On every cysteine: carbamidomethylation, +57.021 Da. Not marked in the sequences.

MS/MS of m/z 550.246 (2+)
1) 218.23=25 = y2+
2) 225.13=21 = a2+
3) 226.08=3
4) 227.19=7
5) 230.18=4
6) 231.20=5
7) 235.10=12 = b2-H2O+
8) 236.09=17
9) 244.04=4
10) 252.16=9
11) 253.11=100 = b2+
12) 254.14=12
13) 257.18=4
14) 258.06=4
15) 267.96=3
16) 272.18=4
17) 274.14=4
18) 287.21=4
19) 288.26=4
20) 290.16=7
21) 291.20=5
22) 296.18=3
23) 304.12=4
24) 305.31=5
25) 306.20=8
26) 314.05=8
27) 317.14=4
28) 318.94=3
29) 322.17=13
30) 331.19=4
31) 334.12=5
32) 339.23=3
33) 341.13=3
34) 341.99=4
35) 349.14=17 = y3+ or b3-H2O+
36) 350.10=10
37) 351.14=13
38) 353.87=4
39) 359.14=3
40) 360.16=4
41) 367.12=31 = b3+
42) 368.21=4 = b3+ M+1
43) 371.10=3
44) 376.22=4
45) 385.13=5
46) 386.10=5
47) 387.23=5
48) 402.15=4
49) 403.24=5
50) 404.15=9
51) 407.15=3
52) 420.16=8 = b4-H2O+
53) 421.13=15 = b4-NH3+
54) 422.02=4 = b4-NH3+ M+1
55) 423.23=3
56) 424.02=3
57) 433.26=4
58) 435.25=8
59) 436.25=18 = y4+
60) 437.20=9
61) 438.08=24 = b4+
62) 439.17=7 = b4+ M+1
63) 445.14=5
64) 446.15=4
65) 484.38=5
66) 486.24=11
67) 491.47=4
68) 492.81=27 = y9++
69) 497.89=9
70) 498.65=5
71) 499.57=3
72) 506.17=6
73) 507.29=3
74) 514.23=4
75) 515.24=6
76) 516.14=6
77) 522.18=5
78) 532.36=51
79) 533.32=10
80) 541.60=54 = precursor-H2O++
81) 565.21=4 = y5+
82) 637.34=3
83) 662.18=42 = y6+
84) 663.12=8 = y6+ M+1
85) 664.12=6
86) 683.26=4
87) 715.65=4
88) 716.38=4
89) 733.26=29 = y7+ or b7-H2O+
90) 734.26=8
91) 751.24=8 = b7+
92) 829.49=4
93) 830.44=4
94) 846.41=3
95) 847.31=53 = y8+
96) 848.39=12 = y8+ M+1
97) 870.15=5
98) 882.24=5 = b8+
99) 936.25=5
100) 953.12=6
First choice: DHNAPESMAK
Match probability: 99%
Competing matches: nothing close
Modified residues: none
Formula: C44H70N14O17S
Calculated monoisotopic mass: 1098.4764 Da
Share of listed intensity explained: 53%
Protein match: Uncharacterized transporter YdgF (ydgF, P96704)
Species: Bacillus subtilis
Precursor neutral mass: 1098.477 Da

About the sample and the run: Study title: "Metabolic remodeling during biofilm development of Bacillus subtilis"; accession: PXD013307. The origin of the sample is Bacillus subtilis subsp. subtilis NCIB 3610 = ATCC 6051 = DSM 10. Enzymatic digestion was performed using trypsin. Peptide fragmentation: HCD. Low-resolution MS/MS; allow 0.5 m/z on fragment masses.